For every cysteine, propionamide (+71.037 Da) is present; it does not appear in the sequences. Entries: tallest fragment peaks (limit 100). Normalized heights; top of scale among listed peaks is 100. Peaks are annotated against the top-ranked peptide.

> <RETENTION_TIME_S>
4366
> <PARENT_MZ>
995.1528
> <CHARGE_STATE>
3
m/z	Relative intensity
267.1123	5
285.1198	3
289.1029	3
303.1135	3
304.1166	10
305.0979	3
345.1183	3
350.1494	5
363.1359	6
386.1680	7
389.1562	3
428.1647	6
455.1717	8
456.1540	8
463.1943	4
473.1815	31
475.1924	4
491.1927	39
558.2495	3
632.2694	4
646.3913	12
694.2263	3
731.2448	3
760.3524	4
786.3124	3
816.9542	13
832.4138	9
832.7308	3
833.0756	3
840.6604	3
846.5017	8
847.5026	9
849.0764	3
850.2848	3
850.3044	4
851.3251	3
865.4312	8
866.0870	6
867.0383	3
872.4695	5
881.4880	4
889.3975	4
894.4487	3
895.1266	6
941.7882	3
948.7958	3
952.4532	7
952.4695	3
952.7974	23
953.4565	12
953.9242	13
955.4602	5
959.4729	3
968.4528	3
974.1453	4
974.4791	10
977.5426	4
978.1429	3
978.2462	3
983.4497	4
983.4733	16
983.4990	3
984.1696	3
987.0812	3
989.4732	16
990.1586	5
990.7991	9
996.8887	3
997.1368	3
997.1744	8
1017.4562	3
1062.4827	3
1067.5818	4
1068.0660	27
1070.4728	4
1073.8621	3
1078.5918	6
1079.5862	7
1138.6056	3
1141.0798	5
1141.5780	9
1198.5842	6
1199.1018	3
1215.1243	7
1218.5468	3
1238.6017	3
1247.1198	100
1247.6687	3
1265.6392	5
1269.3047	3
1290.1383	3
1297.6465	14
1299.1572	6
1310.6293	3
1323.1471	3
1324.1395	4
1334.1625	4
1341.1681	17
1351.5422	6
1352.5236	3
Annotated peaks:
| m/z | ion |
|---|---|
| 646.3913 | y6+ |
| 846.5017 | y8+ |
| 977.5426 | y9+ |
| 1078.5918 | y10+ |
| 816.9542 | y15++ |
| 881.4880 | y16++ |
| 1067.5818 | y19++ |
| 1141.0798 | y20++ |
| 1198.5842 | y21++ |
| 1247.1198 | y22++ |
| 1297.6465 | y23++ |
| 1341.1681 | y24++ |
| 894.4487 | y24+++ |
| 952.4532 | y25+++ |
| 303.1135 | b3+ |
| 491.1927 | b5+ |
| 850.3044 | b8+ |
| 1351.5422 | b12+ |
| 872.4695 | y16-H2O++ |
| 1215.1243 | y22-CH4SO++ |
| 1238.6017 | y22-NH3++ |
| 1265.6392 | y23-CH4SO++ |
| 473.1815 | b5-H2O+ |
| 786.3124 | b8-CH4SO+ |
| 463.1943 | a5+ |
| 989.4732 | prec-NH3+++ |
| 363.1359 | int CST |
| 1079.5862 | y10+ M+1 |
| 1141.5780 | y20++ M+1 |
Leading candidate: GACSTPDM[Oxidation]PQFEPVKTETMTVSSLAIR
Confidence in the match: 90%
Could also be: nothing close
PTMs: oxidation on M8 | Chemical formula: C126H207N33O44S3 | Calculated mass: 2982.4137 Da | Precursor mass error: +7.7 ppm | Share of listed intensity explained: 49% | Protein: Band 4.1-like protein 1 (EPB41L1, Q9H4G0) | Protein positions: 682-708

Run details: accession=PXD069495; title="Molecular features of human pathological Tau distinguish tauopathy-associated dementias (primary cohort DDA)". The sample material stems from Homo sapiens. The digest was prepared with trypsin. What were the spectra measured on? timsTOF Pro.